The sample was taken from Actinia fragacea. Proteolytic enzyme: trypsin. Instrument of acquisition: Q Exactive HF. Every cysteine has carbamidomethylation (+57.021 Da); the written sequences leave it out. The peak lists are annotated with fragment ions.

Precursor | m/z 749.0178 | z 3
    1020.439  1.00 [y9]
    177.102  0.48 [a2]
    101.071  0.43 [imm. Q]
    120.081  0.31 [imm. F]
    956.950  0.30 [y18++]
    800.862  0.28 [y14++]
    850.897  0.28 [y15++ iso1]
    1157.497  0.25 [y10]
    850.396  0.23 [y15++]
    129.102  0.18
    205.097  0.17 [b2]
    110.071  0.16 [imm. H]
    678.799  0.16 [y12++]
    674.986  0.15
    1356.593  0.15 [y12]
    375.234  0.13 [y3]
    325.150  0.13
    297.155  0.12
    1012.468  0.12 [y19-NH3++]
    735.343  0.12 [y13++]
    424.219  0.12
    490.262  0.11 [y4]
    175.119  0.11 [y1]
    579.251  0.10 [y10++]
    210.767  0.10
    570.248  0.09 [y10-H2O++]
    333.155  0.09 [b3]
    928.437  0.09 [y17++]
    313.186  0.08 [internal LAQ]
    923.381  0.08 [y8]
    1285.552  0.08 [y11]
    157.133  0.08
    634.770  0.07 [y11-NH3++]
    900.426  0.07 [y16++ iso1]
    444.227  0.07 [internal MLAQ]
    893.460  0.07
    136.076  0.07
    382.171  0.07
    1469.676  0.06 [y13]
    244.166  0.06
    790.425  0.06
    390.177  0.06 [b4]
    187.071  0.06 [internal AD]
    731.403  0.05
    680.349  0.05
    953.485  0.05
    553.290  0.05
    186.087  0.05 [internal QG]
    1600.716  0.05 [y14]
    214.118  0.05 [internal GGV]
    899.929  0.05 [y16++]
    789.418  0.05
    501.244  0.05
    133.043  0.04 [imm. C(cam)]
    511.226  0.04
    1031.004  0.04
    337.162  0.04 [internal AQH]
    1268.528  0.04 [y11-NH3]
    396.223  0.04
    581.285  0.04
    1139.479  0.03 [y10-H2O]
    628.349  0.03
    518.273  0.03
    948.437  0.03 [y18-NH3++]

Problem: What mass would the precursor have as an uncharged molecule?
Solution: Evaluating 3 × (m/z − 1.00728) gives 2244.032 Da.

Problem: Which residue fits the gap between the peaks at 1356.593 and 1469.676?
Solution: Gap 113.083: leucine or isoleucine (L/I), residue mass 113.084.

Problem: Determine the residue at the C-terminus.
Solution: R, that is, arginine.

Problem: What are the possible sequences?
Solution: GFQGGVVMLAQHPSCADDISR (99%)

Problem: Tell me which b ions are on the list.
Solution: b2, b3 and b4.